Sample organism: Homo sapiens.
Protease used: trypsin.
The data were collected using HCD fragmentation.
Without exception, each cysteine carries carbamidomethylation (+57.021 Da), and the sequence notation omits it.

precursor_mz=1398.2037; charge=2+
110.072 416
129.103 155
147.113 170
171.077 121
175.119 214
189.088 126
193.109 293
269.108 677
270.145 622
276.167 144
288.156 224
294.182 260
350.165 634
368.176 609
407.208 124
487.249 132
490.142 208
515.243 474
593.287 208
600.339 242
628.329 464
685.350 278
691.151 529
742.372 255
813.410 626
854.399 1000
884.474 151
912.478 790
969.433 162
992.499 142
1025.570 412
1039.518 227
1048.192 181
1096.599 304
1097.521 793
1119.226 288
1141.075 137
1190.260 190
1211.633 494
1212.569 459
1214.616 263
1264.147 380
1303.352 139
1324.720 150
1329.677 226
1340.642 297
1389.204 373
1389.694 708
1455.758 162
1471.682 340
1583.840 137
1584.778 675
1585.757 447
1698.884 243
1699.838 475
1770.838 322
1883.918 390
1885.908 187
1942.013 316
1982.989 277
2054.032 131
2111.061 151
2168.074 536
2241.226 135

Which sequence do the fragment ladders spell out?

The precursor's neutral mass is 2794.393 Da, given m/z 1398.2037 and charge 2+.

The y series is read from the C-terminus and starts from water plus a proton (19.018):
y1 175.119: +156.101 = R
y2 276.167: +101.048 = T
y3 407.208: +131.041 = M
y4 593.287: +186.079 = W
y6 854.399: +261.112 = a gap that could be F + N
y7 969.433: +115.034 = D
y8 1097.521: +128.088 = K
y10 1340.642: +243.121 = a gap that could be D + K, or R + S
y11 1471.682: +131.040 = M
y12 1584.778: +113.096 = L/I
y ion 1770.838: +186.060 = a gap that could be W, or A + D, or E + G
y ion 1883.918: +113.080 = L/I
y ion 1982.989: +99.071 = V
y ion 2054.032: +71.043 = A
y ion 2111.061: +57.029 = G
y ion 2168.074: +57.013 = G
Subtract the last y ion from the whole peptide (MH+): 627.33 = a gap of unknown composition

Take a proton (1.007) as the start and read the b series from the N-terminus:
b2 269.108: +268.101 = a gap that could be H + M
b3 368.176: +99.068 = V
b4 515.243: +147.067 = F
b5 628.329: +113.086 = L/I
b6 685.350: +57.021 = G
b7 742.372: +57.022 = G
b8 813.410: +71.038 = A
b9 912.478: +99.068 = V
b10 1025.570: +113.092 = L/I
b11 1096.599: +71.029 = A
b12 1211.633: +115.034 = D
b13 1324.720: +113.087 = L/I
b14 1455.758: +131.038 = M
b15 1583.840: +128.082 = K
b16 1698.884: +115.044 = D
b18 1942.013: +243.129 = a gap that could be D + K, or R + S

Combined: (268.101 Da)VFLGGAVLADLMKDKD(261.112 Da)WMTR. These steps give only the mass of each gap. Leu and Ile weigh the same, so both are written L.

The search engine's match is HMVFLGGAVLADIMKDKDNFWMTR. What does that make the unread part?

Gap 268.101 -> HM (268.099)
Gap 261.112 -> NF (261.111)
Whole peptide: calculated 2794.376 Da, measured 2794.393.

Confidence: 99%
Peak assignments: 175.119 is y1, 276.167 is y2, 407.208 is y3, 593.287 is y4, 854.399 is y6, 969.433 is y7, 1097.521 is y8, 1340.642 is y10, 1471.682 is y11, 1584.778 is y12, 1770.838 is y14, 1883.918 is y15, 1982.989 is y16, 2054.032 is y17, 2111.061 is y18, 2168.074 is y19, 1141.075 is y20^2, 1214.616 is y21^2, 1264.147 is y22^2, 1329.677 is y23^2, 269.108 is b2, 368.176 is b3, 515.243 is b4, 628.329 is b5, 685.350 is b6, 742.372 is b7, 813.410 is b8, 912.478 is b9, 1025.570 is b10, 1096.599 is b11, 1211.633 is b12, 1324.720 is b13, 1455.758 is b14, 1583.840 is b15, 1698.884 is b16, 1942.013 is b18, 350.165 is b3-H2O, 487.249 is a4, 1389.204 is precursor-H2O^2, 1389.694 is precursor-NH3^2, 110.072 is H immonium